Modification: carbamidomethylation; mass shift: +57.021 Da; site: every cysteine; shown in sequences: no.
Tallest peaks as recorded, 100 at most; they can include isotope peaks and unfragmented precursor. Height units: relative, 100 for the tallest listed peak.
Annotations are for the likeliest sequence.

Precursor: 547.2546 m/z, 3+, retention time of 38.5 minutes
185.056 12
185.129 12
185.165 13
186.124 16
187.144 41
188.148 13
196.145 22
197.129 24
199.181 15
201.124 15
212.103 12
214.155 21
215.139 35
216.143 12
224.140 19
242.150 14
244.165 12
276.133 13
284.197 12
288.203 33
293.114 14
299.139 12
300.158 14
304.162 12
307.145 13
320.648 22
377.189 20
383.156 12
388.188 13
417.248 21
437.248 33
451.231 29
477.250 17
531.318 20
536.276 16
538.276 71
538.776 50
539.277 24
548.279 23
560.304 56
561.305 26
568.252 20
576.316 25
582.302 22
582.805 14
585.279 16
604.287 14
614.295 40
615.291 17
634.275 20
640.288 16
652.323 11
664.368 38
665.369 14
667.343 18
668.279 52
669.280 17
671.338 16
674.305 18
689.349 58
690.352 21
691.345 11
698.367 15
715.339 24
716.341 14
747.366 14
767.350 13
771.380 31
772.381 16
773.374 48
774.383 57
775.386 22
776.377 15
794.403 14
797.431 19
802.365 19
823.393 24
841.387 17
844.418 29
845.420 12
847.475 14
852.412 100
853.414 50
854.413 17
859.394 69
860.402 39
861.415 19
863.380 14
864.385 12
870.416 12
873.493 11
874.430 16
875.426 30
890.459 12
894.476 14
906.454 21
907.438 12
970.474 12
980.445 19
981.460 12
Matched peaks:
mz,ion
859.39,y7
668.28,b6
614.30,y4
860.40,y7 13C
451.23,y3
715.34,y5
802.37,y6
861.42,b9-64
669.28,b6 13C
841.39,y7-18
640.29,a6
604.29,b6-64
716.34,y5 13C
299.14,y4-17^2+
304.16,y2
Peptide call: SM(ox)RGGYIGSTYFER
Confidence: 0.90
PTMs: oxidation on M2
Calculated monoisotopic mass: 1638.7460 Da
Share of listed intensity explained: 17%
From protein: NEDD8-conjugating enzyme Ubc12 (UBE2M, P61081)
Measured neutral mass: 1638.742 Da

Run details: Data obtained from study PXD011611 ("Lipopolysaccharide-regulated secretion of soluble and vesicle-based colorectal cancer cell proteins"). Sample source (organism): Homo sapiens. Recorded for this sample: health: colorectal cancer. The protease here was trypsin. Acquisition details: instrument Q Exactive, fragmentation HCD.